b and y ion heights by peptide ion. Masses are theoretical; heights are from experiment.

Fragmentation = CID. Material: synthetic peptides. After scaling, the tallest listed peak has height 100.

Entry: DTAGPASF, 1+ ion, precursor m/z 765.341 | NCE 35
253.118;3.0 "y2",
421.208;30.0 "y4",
442.193;2.0 "b5",
478.230;43.0 "y5",
513.230;31.0 "b6",
549.267;32.0 "y6",
600.262;100.0 "b7",
650.314;2.0 "y7"

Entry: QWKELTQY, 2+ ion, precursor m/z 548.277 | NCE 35
182.081;61.2 "y1",
310.140;37.7 "y2",
315.145;9.2 "b2",
393.711;22.4 "b6^2",
411.187;56.1 "y3",
443.240;28.6 "b3",
457.740;100.0 "b7^2",
484.248;3.1 "y7^2",
524.271;12.2 "y4",
572.283;2.0 "b4",
653.314;14.3 "y5",
685.367;14.3 "b5",
781.409;37.7 "y6",
786.414;22.4 "b6",
914.473;22.4 "b7",
967.488;2.0 "y7"

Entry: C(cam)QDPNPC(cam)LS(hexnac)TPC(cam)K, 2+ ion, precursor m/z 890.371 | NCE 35
289.096;11.0 "b2",
307.143;2.0 "y2",
404.196;100.0 "y3",
505.244;21.0 "y4",
615.219;28.0 "b5",
688.813;2.0 "y10^2",
712.272;1.0 "b6",
746.326;3.0 "y11^2",
795.355;10.0 "y5",
872.303;8.0 "b7",
908.439;2.0 "y6",
985.387;39.0 "b8",
1165.523;15.0 "y8",
1376.618;22.0 "y10",
1491.645;5.0 "y11"

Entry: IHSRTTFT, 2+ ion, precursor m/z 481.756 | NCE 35
251.150;65.9 "b2",
267.134;8.5 "y2",
338.182;2.4 "b3",
348.693;9.8 "b6^2",
368.182;2.4 "y3",
422.227;70.8 "b7^2",
425.214;86.6 "y7^2",
469.229;3.7 "y4",
494.283;1.2 "b4",
595.331;2.4 "b5",
625.330;3.7 "y5",
696.379;7.3 "b6",
712.362;100.0 "y6",
843.447;9.8 "b7",
849.421;2.4 "y7"

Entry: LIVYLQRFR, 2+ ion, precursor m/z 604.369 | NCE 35
175.119;11.7 "y1",
227.175;68.3 "b2",
303.677;6.7 "y4^2",
322.187;36.7 "y2",
326.244;33.3 "b3",
360.219;10.0 "y5^2",
441.751;46.7 "y6^2",
443.779;11.7 "b7^2",
478.288;13.3 "y3",
489.307;23.3 "b4",
491.285;100.0 "y7^2",
517.313;5.0 "b8^2",
547.827;20.0 "y8^2",
719.431;31.7 "y5",
730.450;5.0 "b6",
882.494;38.3 "y6",
886.551;65.0 "b7",
981.563;28.3 "y7",
1033.619;56.7 "b8"